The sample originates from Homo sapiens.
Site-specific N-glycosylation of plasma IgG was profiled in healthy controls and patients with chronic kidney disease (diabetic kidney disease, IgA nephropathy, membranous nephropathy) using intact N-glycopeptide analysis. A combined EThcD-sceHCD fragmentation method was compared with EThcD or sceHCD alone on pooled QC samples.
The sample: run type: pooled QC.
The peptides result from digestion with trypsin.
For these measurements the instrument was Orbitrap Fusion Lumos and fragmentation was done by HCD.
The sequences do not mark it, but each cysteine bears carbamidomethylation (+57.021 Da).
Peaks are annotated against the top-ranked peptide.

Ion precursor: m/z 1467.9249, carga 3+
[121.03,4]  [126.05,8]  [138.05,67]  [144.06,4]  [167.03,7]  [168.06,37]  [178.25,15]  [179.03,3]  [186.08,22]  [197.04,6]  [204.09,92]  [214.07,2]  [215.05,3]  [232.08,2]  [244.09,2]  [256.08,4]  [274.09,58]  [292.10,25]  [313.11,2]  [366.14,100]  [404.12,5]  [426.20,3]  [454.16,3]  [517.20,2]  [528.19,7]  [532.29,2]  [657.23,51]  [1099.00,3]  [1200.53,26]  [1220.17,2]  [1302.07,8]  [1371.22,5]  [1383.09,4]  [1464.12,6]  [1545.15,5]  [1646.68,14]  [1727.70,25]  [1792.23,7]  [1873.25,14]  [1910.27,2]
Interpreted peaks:
- 532.29: y4
- 244.09: b2
- 404.12: b3
- 517.20: b4
- 138.05: HexNAc fragment
- 144.06: HexNAc fragment
- 168.06: HexNAc-2H2O
- 186.08: HexNAc-H2O
- 204.09: HexNAc
- 274.09: NeuAc-H2O
- 292.10: NeuAc
- 366.14: HexHexNAc
- 528.19: Hex2HexNAc
- 657.23: HexHexNAcNeuAc
- 1099.00: Y0^2
- 1200.53: Y1^2
- 1302.07: Y2^2
- 1383.09: Y3^2
- 1464.12: Y4^2
- 1545.15: Y5^2
Peptide: DQCIVDDITYNVN[+2204.7724]DTFHK - fairly confident, 90%
Modified residues: an N-glycan of composition HexNAc4Hex5NeuAc2 on N13
Monoisotopic mass: 4400.7518 Da
Mass error: +0.2 ppm
Intensity explained: 80%
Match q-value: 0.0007
Species: Homo sapiens
Residues whose order the peaks leave open: D1-Q2, V5-D14, T15-K18